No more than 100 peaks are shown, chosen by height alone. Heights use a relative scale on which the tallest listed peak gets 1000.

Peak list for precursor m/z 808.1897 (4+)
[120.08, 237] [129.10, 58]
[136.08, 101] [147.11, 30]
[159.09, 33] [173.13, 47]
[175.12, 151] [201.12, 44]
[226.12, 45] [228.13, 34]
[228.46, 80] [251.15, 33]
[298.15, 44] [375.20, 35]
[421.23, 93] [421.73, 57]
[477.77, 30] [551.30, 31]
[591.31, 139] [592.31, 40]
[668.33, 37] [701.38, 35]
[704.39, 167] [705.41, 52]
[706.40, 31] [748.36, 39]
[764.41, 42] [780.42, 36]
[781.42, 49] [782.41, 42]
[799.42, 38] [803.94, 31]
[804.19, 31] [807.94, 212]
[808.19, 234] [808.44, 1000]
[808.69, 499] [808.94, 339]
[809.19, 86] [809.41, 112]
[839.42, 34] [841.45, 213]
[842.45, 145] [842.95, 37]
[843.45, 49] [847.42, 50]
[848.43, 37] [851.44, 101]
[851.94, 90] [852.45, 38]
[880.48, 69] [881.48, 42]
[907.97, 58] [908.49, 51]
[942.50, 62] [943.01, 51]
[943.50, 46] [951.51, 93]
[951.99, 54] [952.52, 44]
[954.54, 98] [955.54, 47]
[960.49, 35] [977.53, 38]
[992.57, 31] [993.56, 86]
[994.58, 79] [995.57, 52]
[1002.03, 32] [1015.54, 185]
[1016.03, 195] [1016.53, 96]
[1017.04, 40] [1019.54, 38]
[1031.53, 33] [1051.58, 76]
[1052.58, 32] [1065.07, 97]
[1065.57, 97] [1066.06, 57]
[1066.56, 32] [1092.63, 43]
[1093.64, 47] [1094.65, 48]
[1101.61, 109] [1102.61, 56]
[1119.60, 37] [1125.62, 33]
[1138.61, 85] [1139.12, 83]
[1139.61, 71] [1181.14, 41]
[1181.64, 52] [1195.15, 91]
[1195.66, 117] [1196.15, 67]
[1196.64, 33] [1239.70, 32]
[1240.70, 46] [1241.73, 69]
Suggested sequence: TVLDRWRESLLSSASLSQVFLHLSTLDR
Confidence in the match: 99%
Modified residues: none | Molecular formula: C143H233N41O44 | Error: +1.3 ppm | Bonds covered: 10 of 27 | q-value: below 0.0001 | Source protein: Bromodomain adjacent to zinc finger domain protein 1A (BAZ1A, Q9NRL2) | Residues: 1111-1138 | Protein's organism: Homo sapiens | Stretches of unproven order: T1-V2, L3-S15, L16-S17, S24-D27
Marked peaks: imm. F 120.08 | imm. W 159.09 | a2 173.13 | y1 175.12 | b2 201.12 | int. QV 228.13 | int. LH 251.15 | int. QVF 375.20 | y7(2+) 421.23 | y7(2+) iso1 421.73 | y8(2+) 477.77 | y9(2+) 551.30 | y5 591.31 | y6 704.39 | b14-NH3(2+) 799.42 | p-NH3(4+) 803.94 | p-NH3(4+) iso1 804.19 | p(4+) 808.19 | y7 841.45 | y7 iso1 842.45 | y7 iso2 843.45 | b15(2+) 851.44 | b15(2+) iso1 851.94 | b23(3+) 880.48 | b17-H2O(2+) 942.50 | b17-H2O(2+) iso1 943.01 | b17(2+) 951.51 | y8 954.54 | y8 iso1 955.54 | b18(2+) 1015.54 | b18(2+) iso1 1016.03 | b18(2+) iso2 1016.53 | b18(2+) iso3 1017.04 | b19(2+) 1065.07 | b19(2+) iso1 1065.57 | y9 1101.61 | y9 iso1 1102.61 | b20(2+) 1138.61 | b21(2+) 1195.15 | b21(2+) iso1 1195.66

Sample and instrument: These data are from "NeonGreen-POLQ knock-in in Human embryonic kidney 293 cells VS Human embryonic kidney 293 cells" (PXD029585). Species of origin: Homo sapiens. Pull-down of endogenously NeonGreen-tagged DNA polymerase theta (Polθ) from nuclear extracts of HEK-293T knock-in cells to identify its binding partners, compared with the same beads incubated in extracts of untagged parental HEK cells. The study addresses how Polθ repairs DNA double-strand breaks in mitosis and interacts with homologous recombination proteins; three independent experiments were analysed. Experimental condition: strain: HEK-293T; material: nuclear extract; extract: mNeonGreen-Trap immunoprecipitation. Proteolysis was carried out with trypsin. Mass spectrometer Orbitrap Exploris 480, fragmentation HCD.